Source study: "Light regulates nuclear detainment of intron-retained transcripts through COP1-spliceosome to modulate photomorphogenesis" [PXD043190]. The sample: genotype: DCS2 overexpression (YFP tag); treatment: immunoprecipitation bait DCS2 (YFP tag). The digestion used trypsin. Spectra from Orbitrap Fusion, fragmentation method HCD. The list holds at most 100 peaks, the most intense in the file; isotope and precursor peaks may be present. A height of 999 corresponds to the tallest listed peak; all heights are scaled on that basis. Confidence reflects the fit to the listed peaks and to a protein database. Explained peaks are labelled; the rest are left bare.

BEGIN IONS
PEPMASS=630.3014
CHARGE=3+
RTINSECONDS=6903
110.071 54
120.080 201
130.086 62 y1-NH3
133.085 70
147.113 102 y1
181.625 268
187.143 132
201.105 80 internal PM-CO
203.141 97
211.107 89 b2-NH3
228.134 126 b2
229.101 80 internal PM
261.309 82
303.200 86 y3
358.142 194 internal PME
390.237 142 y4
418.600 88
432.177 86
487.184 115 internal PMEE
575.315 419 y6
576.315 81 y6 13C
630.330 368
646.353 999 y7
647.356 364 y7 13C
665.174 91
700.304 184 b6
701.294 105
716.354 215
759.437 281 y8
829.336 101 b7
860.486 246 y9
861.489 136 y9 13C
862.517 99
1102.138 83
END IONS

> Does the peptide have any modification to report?
No reportable modification.

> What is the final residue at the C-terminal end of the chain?
It is lysine (K).

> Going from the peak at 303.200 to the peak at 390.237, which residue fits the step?
Between the peaks lies a gap of 87.037, matching serine (S), for which the residue mass is 87.032.

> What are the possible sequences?
#1 LNDPMEEAETIANASGVK [99%]